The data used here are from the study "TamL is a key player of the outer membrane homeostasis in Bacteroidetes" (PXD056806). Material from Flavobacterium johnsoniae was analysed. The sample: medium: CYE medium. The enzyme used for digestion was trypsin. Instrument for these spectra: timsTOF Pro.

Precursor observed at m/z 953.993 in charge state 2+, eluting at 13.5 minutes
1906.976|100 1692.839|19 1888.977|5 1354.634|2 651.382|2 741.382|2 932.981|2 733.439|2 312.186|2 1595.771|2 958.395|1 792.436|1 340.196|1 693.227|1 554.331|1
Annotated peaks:
m/z 1906.976: precursor+
m/z 1692.839: y17+
m/z 651.382: b6+
m/z 741.382: y15++
m/z 312.186: b3+
m/z 1595.771: y16+
m/z 792.436: b8-NH3+
m/z 340.196: internal PNK
m/z 554.331: b5+
Ranked matches: {"ITPNKPGTPGVGNNNNANK": "90%"}
Formula: C79H131N27O28
Calculated monoisotopic mass: 1905.9657 Da
Bond coverage: 5 of 18
Residues the ladder does not order: I1-T2, G7-K19